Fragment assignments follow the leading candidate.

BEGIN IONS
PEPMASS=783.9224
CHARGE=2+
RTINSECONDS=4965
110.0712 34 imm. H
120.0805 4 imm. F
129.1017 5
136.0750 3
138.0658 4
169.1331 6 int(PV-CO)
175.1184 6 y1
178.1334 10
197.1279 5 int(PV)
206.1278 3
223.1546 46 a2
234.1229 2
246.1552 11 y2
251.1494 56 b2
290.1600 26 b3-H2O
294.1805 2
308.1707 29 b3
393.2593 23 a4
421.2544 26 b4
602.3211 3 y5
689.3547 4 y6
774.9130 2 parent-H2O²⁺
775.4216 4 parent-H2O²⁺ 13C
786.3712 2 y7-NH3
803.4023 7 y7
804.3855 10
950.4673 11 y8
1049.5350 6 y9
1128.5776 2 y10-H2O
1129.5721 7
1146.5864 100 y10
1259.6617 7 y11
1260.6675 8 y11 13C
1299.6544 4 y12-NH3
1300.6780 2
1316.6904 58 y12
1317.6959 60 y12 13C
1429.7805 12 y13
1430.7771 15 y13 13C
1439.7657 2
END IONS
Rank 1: HLGLPVFNSVQEAR [confident]
Mods: none; Formula: C70H111N21O20; Calculated monoisotopic mass: 1565.8314 Da; Precursor mass error: -0.8 ppm; Matched intensity: 92%; Bonds covered: 11 of 13; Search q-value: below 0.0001; Protein's organism: Mytilus edulis; Order not shown by the fragments: V10-E12

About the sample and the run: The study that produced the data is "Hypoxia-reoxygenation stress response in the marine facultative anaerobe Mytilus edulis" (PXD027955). This one is from Mytilus edulis. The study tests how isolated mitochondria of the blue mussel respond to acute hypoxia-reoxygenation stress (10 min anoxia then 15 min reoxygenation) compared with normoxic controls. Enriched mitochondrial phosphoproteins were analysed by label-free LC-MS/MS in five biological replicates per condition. Sample conditions: material: digestive gland mitochondria; extract: phosphoprotein enrichment; treatment: normoxic control. The digestion used trypsin. Note that the instrument was Q Exactive.